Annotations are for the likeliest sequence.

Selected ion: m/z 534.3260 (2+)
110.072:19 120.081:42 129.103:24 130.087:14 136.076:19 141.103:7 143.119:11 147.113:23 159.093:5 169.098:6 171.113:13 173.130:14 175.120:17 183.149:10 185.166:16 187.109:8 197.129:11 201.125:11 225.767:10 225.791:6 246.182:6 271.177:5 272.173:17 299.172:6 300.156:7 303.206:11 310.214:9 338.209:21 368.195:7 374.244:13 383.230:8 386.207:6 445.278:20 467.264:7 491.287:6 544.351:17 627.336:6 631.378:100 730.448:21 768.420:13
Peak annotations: [(147.113, "y1+ +K"), (246.182, "y2+ +V"), (303.206, "y3+ +G"), (374.244, "y4+ +A"), (445.278, "y5+ +A"), (544.351, "y6+ +V"), (631.378, "y7+ +S"), (730.448, "y8+ +V"), (338.209, "b3+ +[Gln->pyro-Glu]-QLL"), (129.103, "y1-H2O+"), (130.087, "y1-NH3+"), (197.129, "a2+"), (310.214, "a3+"), (143.119, "internal VA-CO"), (169.098, "internal VS-H2O"), (171.113, "internal VA"), (187.109, "internal VS"), (299.172, "internal VAAG")]
Ranking:
  [Gln->pyro-Glu]-QLLVSVAAGVK, near certain, 99%
Bonds covered: 8 of 10
Precursor neutral mass: 1066.637 Da
Residues whose order the peaks leave open: Q1-L3

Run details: The protease here was trypsin. Fragmented by HCD.